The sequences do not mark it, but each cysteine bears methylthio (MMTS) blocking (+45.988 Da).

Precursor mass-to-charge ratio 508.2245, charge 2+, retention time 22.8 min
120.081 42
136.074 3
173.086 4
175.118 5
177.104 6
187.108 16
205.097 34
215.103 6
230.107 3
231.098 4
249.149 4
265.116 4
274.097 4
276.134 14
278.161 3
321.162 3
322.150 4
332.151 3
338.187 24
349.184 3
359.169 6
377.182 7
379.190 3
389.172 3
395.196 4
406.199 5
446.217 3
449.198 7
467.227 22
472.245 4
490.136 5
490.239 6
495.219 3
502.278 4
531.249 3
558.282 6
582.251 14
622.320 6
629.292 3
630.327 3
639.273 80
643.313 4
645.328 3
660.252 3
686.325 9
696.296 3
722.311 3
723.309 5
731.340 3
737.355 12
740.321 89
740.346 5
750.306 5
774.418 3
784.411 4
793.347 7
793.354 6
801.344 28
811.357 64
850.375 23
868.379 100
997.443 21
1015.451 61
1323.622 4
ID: FGATGDEYR - very high
Mods: none
Molecular formula: C44H62N12O16
Monoisotopic mass: 1014.4407 Da
Share of listed intensity explained: 69%
Bond coverage: 7 of 8
Neutral mass: 1014.434 Da
Peak annotations: y8 (868.379), y6 (740.321), y5 (639.273), y7 (811.357), precursor (1015.451), immonium F (120.081), b2 (205.097), y8-H2O (850.375), y3 (467.227), y4 (582.251), b3 (276.134), b4 (377.182), y7-H2O (793.347), a2 (177.104), b4-H2O (359.169), y1 (175.118), immonium Y (136.074), a4 (349.184), y6-H2O (722.311)

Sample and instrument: For digestion, trypsin was used. Mass spectrometer used: TripleTOF 5600.